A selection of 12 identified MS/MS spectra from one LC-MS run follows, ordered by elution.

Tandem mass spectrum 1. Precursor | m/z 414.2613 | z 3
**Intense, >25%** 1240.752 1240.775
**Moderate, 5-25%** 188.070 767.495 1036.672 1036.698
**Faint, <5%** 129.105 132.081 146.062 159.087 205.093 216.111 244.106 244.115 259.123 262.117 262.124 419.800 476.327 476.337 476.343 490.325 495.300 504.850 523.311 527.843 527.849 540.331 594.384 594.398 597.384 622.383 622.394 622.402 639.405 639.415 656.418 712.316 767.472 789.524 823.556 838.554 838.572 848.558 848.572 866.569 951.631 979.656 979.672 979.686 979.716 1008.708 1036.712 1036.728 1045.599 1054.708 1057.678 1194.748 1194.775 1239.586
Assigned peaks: y1+ (205.093); y2-H2O+ (244.106); y2+ (262.117); b8++ (490.325); b4-NH3+ (523.311); b4+ (540.331); b5-NH3+ (622.383); b5+ (639.405); b6+ (767.495); a7+ (838.572); b7-H2O+ (848.558); b7+ (866.569); b8+ (979.656); b9+ (1036.672); p+ (1240.752)
Top hit: RVRQVKVLGW (strong, 90%)
Molecular formula: C57H97N19O12
From protein: E3 ubiquitin-protein ligase MYCBP2 (MYCBP2, O75592)
Protein positions: 3863-3872
Protein's organism: Homo sapiens

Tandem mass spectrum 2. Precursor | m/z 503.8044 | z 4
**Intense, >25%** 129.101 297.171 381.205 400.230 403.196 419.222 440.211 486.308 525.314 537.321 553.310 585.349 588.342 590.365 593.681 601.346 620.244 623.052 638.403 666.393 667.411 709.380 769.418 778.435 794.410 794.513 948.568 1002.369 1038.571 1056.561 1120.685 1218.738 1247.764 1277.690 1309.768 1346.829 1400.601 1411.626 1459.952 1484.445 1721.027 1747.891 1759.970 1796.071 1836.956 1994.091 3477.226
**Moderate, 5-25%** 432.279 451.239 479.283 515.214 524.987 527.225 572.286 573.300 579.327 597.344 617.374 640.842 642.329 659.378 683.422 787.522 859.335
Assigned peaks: internal KFR (432.279); b4+ (440.211); y13+++ (524.987); a5+ (525.314); b5+ (553.310); y5+ (588.342); y10-NH3++ (601.346); a6+ (638.403); y6+ (659.378); b6+ (666.393); y7-H2O+ (769.418); b7+ (794.513); y10+ (1218.738); y11+ (1346.829); b15+ (1796.071)
Top hit: GPRELLKKFRQARSQVV (strong, 90%)
Molecular formula: C89H154N30O23
From protein: Procollagen-lysine,2-oxoglutarate 5-dioxygenase 1 (PLOD1, Q02809)
Protein positions: 109-125
Protein's organism: Homo sapiens

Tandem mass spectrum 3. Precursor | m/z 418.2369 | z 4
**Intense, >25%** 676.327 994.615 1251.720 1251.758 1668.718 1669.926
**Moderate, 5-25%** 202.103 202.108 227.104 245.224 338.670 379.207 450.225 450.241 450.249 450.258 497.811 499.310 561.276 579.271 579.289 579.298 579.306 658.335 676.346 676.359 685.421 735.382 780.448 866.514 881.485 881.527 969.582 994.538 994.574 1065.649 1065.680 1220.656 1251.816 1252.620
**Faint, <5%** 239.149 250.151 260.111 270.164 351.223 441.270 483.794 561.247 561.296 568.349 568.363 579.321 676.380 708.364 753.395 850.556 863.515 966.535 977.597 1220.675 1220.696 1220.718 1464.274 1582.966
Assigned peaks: y6++ (338.670); y3+ (379.207); b7++ (441.270); y4+ (450.249); b8++ (497.811); y5-H2O+ (561.276); y5+ (579.289); y6-H2O+ (658.335); y6+ (676.346); b6+ (780.448); b7-H2O+ (863.515); b7+ (881.485); b8+ (994.574); b10+ (1220.675); p+ (1669.926)
Top hit: KKYRGFTIPEAFRG (strong, 90%)
Molecular formula: C78H120N22O19
From protein: Chloride intracellular channel protein 1 (CLIC1, O00299)
Protein positions: 192-205
Protein's organism: Homo sapiens

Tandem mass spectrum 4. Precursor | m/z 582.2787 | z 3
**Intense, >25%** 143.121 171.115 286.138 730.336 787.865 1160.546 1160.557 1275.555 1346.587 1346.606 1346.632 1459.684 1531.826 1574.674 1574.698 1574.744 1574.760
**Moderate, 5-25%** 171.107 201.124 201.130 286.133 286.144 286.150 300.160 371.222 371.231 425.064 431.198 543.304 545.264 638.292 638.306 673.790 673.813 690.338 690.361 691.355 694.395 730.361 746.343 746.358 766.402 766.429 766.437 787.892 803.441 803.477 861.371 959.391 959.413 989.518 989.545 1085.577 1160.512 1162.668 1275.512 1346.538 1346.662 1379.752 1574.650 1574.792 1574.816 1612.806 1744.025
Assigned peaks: a2+ (143.121); b2+ (171.115); b3+ (286.138); internal DLA (300.160); y3-NH3+ (371.222); y7++ (431.198); y9++ (545.264); y11++ (638.292); b7-H2O+ (638.306); y12++ (673.790); y13++ (730.336); y6+ (746.358); y14++ (787.865); y7+ (861.371); y8-NH3+ (959.391); y10+ (1160.546); y11+ (1275.555); y12+ (1346.587); y13+ (1459.684); y14+ (1574.698)
Top hit: GLDLADALDDQDDGRR (very strong, 99%)
Molecular formula: C69H113N23O30
From protein: CD99 antigen-like protein 2 (CD99L2, Q8TCZ2)
Protein positions: 70-85
Protein's organism: Homo sapiens

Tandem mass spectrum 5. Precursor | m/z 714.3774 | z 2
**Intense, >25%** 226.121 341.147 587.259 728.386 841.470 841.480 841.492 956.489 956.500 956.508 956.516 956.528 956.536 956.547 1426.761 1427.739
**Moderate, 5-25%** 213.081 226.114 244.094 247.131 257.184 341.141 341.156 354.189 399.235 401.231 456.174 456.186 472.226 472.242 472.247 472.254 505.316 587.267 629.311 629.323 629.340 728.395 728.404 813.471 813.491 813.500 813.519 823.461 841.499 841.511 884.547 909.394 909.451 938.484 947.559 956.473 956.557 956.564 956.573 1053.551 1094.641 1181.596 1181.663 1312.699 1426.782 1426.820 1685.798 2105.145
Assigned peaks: y2+ (247.131); b3+ (399.235); y4+ (472.242); y5+ (587.267); b5+ (629.323); b6+ (728.395); a7+ (813.491); b7-H2O+ (823.461); b7+ (841.480); b8-H2O+ (938.484); b8+ (956.508); b9+ (1053.551); b10+ (1181.596); p+ (1427.739)
Top hit: IRETEVIDPQDL (strong, 90%)
Molecular formula: C61H102N16O23
From protein: Syndecan-4 (SDC4, P31431)
Protein positions: 21-32
Protein's organism: Homo sapiens

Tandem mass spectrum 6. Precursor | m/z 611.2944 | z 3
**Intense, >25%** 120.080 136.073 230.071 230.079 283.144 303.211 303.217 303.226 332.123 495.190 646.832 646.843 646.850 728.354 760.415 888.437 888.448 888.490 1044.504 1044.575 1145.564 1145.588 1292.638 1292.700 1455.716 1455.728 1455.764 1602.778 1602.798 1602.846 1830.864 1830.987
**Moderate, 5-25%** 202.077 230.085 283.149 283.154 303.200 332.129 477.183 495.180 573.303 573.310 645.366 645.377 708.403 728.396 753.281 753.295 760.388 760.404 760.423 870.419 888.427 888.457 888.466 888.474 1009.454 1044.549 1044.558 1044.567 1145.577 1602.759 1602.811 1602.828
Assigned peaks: imm(F) (120.080); imm(Y) (136.073); a2+ (202.077); b2+ (230.079); y2+ (303.211); y10++ (573.303); y5+ (645.366); y11++ (646.832); y12++ (728.354); y6+ (760.388); y7-H2O+ (870.419); y7+ (888.457); y9+ (1044.549); y10+ (1145.588); y11+ (1292.638); y12+ (1455.728); y13+ (1602.798)
Top hit: DNFYFTGVQDINDKR (very strong, 99%)
Molecular formula: C81H118N22O27
From protein: Tartrate-resistant acid phosphatase type 5 (ACP5, P13686)
Protein positions: 71-85
Protein's organism: Homo sapiens

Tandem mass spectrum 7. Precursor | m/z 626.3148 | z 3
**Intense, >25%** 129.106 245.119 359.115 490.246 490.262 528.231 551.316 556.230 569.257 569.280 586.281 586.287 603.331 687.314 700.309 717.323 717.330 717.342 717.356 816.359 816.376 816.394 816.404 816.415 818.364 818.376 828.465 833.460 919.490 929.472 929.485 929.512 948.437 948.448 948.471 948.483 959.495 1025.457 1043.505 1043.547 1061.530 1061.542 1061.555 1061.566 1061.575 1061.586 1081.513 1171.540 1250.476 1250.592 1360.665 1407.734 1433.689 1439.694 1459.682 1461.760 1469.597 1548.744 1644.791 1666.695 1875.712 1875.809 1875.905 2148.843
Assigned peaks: internal DEN (359.115); y4+ (490.246); b5-NH3+ (569.257); b5+ (586.281); y5+ (603.331); b6+ (717.323); y14-H2O++ (816.376); b7+ (816.394); b8+ (929.472); y8+ (948.448); y9-H2O+ (1043.505); y9+ (1061.542)
Top hit: KVDENMVIDETLDVKE (strong, 90%)
Molecular formula: C79H133N19O31S
From protein: Amyloid beta precursor like protein 2 (APLP2, Q06481)
Protein positions: 648-663
Protein's organism: Homo sapiens

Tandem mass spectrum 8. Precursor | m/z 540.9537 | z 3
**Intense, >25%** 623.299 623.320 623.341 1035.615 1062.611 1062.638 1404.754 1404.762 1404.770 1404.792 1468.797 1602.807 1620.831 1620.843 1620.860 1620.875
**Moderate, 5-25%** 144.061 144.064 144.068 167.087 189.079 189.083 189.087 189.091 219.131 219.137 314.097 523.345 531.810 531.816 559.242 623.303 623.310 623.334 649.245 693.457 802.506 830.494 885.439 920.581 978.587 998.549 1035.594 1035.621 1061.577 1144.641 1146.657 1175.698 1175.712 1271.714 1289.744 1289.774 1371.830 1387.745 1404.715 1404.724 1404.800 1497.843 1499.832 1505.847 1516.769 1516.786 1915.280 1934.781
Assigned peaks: a2+ (189.087); b3-H2O+ (314.097); y10++ (531.810); b5+ (559.242); y6+ (623.310); b8+ (885.439); b9+ (998.549); y10+ (1062.611); y11+ (1175.698); y12-H2O+ (1271.714); y12+ (1289.744); y13-NH3+ (1387.745); y13+ (1404.762); y14+ (1505.847); p+ (1620.843)
Top hit: DTDNLGIRIPVGHVD (very strong, 99%)
Molecular formula: C69H113N21O24
From protein: Phospholipase A1 member A (PLA1A, Q53H76)
Protein positions: 219-233
Protein's organism: Homo sapiens

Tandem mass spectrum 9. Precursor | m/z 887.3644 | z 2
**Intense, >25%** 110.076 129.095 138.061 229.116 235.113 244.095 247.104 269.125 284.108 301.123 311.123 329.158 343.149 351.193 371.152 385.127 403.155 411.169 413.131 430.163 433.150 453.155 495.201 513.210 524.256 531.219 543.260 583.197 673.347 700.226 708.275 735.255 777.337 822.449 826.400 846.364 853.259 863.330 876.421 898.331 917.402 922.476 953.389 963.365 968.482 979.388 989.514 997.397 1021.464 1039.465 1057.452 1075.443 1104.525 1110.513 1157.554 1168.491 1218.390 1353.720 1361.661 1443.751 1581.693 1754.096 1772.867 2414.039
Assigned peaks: internal DQG (301.123); y4-H2O+ (403.155); internal DQGE (430.163); internal NFYV (524.256); y5-H2O+ (531.219); b7+ (735.255); y7+ (777.337); y8+ (876.421); b8+ (898.331); b9-H2O+ (979.388); b9+ (997.397); y9-H2O+ (1021.464); y9+ (1039.465); b10+ (1110.513)
Top hit: GDEGDNFYVIDQGETD (strong, 90%)
Molecular formula: C74H104N18O33
From protein: cAMP-dependent protein kinase type I-alpha regulatory subunit (PRKAR1A, P10644)
Protein positions: 168-183
Protein's organism: Homo sapiens

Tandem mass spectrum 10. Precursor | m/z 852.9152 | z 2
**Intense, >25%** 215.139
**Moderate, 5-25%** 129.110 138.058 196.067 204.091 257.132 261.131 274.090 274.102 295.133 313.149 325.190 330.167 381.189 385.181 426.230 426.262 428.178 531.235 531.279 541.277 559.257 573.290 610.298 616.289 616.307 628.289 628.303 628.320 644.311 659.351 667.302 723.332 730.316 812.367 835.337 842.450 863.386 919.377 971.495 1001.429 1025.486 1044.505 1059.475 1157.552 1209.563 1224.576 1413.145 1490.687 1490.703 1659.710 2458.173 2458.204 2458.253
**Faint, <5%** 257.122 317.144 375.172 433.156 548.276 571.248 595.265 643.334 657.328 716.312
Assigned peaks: y2+ (215.139); b3+ (257.122); internal PSQ (313.149); y3+ (330.167); internal PSQI (426.230); internal DPSQ (428.178); b6-NH3+ (531.235); internal PSQISD (628.289); b7-H2O+ (643.334); b7-NH3+ (644.311); y8+ (842.450); b9+ (863.386); y10+ (1044.505); y11+ (1157.552); b15+ (1490.687)
Top hit: AANAYGISDPSQISDPV (strong, 90%)
Molecular formula: C73H113N19O28
From protein: Roundabout homolog 1 (ROBO1, Q9Y6N7)
Protein positions: 636-652
Protein's organism: Homo sapiens

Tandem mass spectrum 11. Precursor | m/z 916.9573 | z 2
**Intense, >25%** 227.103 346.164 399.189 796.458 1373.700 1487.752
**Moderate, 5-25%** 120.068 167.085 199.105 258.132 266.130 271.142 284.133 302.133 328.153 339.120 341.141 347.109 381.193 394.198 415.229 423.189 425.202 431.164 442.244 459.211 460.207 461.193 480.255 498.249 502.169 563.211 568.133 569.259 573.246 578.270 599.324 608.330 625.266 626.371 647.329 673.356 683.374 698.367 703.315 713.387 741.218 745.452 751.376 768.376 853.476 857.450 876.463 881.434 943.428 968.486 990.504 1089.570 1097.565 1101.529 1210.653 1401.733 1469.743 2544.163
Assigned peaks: y1+ (120.068); b2-H2O+ (167.085); internal PE-CO (199.105); internal PE (227.103); internal SVD (302.133); y3-H2O+ (328.153); y3+ (346.164); b4-H2O+ (381.193); b4+ (399.189); y4+ (460.207); b5-H2O+ (480.255); b5+ (498.249); b6-H2O+ (608.330); b6+ (626.371); b7+ (683.374); b8+ (796.458); b9+ (853.476); b16++ (857.450); b10+ (968.486); b11+ (1097.565); b12+ (1210.653); b13+ (1373.700); b14-H2O+ (1469.743); b14+ (1487.752)
Top hit: PSVDVKGIGDELYNPET (very strong, 99%)
Molecular formula: C80H125N19O30
From protein: Polyamine-transporting ATPase 13A3 (ATP13A3, Q9H7F0)
Protein positions: 337-353
Protein's organism: Homo sapiens

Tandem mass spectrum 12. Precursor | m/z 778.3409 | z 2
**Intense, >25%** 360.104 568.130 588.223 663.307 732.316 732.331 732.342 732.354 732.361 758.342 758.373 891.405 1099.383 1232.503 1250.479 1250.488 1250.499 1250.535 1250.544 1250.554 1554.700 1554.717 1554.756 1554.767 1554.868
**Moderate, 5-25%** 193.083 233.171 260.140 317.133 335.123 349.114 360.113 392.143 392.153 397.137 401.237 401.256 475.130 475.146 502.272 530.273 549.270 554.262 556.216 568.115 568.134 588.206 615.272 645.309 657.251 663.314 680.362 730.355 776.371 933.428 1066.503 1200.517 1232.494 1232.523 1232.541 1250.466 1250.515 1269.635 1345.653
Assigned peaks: y2+ (193.083); b5-H2O+ (530.273); b6-H2O+ (645.309); b6+ (663.307); b7-H2O+ (758.373); b7+ (776.371); b8+ (891.405); b11-H2O+ (1232.494); b11+ (1250.499)
Top hit: LGTFEDIDDEDISS (strong, 90%)
Molecular formula: C65H98N14O30
From protein: CD180 antigen (CD180, Q99467)
Protein positions: 252-265
Protein's organism: Homo sapiens

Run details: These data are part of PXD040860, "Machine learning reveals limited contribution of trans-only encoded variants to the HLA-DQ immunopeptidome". The sample originates from Homo sapiens. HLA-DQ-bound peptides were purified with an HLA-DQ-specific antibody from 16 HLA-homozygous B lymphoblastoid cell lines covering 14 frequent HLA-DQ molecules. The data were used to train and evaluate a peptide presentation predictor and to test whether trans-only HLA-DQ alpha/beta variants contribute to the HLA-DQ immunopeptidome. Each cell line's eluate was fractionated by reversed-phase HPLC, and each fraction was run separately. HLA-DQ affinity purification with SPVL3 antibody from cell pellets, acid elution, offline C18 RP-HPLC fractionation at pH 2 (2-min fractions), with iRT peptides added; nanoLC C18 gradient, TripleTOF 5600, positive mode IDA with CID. Experimental condition: run type: fraction series; strain: IHW09063; material: HLA-homozygous B lymphoblastoid cells; medium: RPMI with 15% fetal bovine serum and sodium pyruvate; extract: HLA-DQ-bound peptides (SPVL3 antibody affinity eluate); fraction: RP-HPLC fraction 21. No protease was used to prepare these peptides. Spectra were acquired on TripleTOF 5600.